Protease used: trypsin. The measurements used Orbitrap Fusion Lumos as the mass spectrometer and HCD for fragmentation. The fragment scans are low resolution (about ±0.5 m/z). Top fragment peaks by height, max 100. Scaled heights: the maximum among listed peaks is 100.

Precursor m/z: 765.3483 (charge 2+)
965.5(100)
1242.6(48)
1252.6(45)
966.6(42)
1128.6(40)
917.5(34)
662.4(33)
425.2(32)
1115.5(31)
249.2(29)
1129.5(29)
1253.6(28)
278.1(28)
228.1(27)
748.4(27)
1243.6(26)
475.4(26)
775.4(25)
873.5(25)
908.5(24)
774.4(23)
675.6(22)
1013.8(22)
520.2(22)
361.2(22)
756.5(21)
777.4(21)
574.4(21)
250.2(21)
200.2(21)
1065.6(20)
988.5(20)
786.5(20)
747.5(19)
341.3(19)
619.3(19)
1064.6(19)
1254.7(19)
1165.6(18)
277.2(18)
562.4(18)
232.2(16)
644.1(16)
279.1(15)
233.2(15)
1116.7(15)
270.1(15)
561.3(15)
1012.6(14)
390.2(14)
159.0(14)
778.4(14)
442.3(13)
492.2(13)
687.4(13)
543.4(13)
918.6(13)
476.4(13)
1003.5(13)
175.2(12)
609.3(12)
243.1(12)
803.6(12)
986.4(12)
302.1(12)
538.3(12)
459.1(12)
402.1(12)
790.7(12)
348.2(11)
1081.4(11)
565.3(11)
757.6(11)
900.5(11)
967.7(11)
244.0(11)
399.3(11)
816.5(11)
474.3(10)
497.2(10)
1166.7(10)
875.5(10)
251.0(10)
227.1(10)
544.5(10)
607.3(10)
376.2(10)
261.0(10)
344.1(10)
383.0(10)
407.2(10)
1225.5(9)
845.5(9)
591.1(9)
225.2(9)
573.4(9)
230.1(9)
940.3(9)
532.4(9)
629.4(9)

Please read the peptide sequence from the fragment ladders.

The precursor sits at m/z 765.3483 with charge 2+, so the neutral mass is 1528.682 Da.

The y series goes from the C-terminus, and its starting value is water plus a proton (19.018):
y2 232.2: +213.2 = a gap, perhaps G + R, or N + V
y3 361.2: +129.0 = E
y4 474.3: +113.1 = L/I
y5 561.3: +87.0 = S
y6 662.4: +101.1 = T
y7 777.4: +115.0 = D
y8 908.5: +131.1 = M
y9 965.5: +57.0 = G
y10 1128.6: +163.1 = Y
y11 1242.6: +114.0 = N
The whole peptide (MH+) lies 287.1 above the last y ion, matching a gap, perhaps M + R, or T + W

b series, read from the N-terminus, beginning at a proton (1.007):
b? 402.1: +401.1 = a gap of unknown composition
b? 565.3: +163.2 = Y

Result: {287.1}NYGMDTSLE{213.2}, incomplete where a mass is shown. Mass does not tell L from I, so L stands for either.

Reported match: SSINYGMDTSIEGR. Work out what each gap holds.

287.1 Da is SSI, whose residues add up to 287.148.
213.2 Da is GR, whose residues add up to 213.123.
The peptide's calculated mass is 1528.683 Da.

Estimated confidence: confident
Explained peaks:
* 175.2 = y1 or b2
* 232.2 = y2
* 361.2 = y3
* 402.1 = b4
* 474.3 = y4
* 561.3 = y5
* 565.3 = b5
* 662.4 = y6
* 756.5 = precursor-H2O²⁺
* 777.4 = y7
* 778.4 = y7 M+1
* 908.5 = y8
* 965.5 = y9
* 966.6 = y9 M+1
* 1128.6 = y10
* 1129.5 = y10 M+1
* 1225.5 = y11-NH3
* 1242.6 = y11
* 1243.6 = y11 M+1